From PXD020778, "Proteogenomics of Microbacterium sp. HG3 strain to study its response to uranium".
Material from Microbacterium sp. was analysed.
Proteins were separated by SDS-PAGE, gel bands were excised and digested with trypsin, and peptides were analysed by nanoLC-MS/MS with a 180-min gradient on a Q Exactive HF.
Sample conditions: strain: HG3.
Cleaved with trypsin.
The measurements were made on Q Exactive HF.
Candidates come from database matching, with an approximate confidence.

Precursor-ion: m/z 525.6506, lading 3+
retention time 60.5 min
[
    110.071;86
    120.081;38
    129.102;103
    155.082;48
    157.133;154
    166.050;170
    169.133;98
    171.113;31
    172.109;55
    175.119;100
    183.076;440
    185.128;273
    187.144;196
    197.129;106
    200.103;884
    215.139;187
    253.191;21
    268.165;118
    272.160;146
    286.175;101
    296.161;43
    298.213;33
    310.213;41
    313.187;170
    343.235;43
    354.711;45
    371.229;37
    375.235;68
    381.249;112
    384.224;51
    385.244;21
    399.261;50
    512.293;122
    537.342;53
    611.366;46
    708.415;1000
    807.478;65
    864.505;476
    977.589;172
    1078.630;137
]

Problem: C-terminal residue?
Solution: That is arginine (R).

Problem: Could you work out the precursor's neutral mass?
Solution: 1573.930 Da, where the mass equals 3 times (m/z − 1.00728).

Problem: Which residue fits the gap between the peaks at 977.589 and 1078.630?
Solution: The residue mass of threonine (T) is 101.048, which matches the gap of 101.041.

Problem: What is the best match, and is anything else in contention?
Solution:
  AQLALTLGVPVHTVR [secure, 99%]

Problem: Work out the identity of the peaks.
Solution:
y6 708.42
b2 200.10
y8 864.51
b2-NH3 183.08
int. LA 185.13
int. LT-CO 187.14
int. LT 215.14
y9 977.59
b3 313.19
int. LA-CO 157.13
int. TLG 272.16
y10 1078.63
y4 512.29
int. ALT-H2O 268.17
int. VP 197.13
int. ALT 286.18
y1 175.12
int. VP-CO 169.13
immonium H 110.07
y3 375.24
y7 807.48
a2 172.11
b4 384.22
int. LALT 399.26
y5 611.37
y6++ 354.71
b3-NH3 296.16
int. TLGV 371.23
int. LAL 298.21
int. LG 171.11
int. LTLG 385.24

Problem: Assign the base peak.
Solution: The ion observed at m/z 708.415 is y6. It represents the last 6 residues (PVHTVR), charge 1+.